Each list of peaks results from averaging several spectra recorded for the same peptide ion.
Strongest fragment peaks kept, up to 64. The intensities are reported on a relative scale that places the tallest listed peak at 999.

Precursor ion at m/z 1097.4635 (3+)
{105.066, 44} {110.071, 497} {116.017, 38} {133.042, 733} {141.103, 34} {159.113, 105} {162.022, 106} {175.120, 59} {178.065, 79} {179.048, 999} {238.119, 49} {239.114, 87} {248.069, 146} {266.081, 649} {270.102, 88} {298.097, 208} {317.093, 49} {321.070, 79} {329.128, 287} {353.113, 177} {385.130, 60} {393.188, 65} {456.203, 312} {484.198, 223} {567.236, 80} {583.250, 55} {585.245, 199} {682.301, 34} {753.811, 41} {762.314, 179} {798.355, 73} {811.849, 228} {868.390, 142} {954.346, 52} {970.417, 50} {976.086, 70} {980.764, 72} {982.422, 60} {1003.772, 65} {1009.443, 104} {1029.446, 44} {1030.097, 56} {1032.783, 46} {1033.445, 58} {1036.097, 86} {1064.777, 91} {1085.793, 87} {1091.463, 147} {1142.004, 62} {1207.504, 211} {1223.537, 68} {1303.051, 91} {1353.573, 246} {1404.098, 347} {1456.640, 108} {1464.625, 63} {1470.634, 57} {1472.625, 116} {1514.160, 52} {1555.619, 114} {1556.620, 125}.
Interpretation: VSC(+57.02)HTTC(+57.02)YRPTC(+57.02)VISTC(+57.02)PRPLC(+57.02)C(+57.02)ASSC(+57.02)
Match confidence: 0.99
Modified residues: carbamidomethylation on C3, carbamidomethylation on C7, carbamidomethylation on C12, carbamidomethylation on C17, carbamidomethylation on C22, carbamidomethylation on C23 and carbamidomethylation on C27
Calculated monoisotopic mass: 3289.3688 Da
Share of listed intensity explained: 79%
Peak annotations:
110.07 → Imm-H
133.04 → Imm-C(cam)
159.11 → a2
179.05 → y1
239.11 → internal-HT
248.07 → y2-H2O
266.08 → y2
270.10 → internal-C(+57.02)H-CO
298.10 → internal-C(+57.02)H
321.07 → internal-C(+57.02)C(+57.02)
329.13 → b3-H2O
353.11 → y3
385.13 → internal-SC(+57.02)H
456.20 → a4
484.20 → b4
567.24 → b5-H2O
583.25 → b9++
585.25 → b5
682.30 → b11++
762.31 → b12++
811.85 → b13++
868.39 → b14++
954.35 → y8
1033.45 → b17-H2O++
1091.46 → parent-H2O+++
1207.50 → y10
1303.05 → y21++
1353.57 → y22++
1404.10 → y23++
1472.63 → y24++
1555.62 → y13
1556.62 → y13 13C

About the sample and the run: Sample from Homo sapiens. Fragmented by HCD.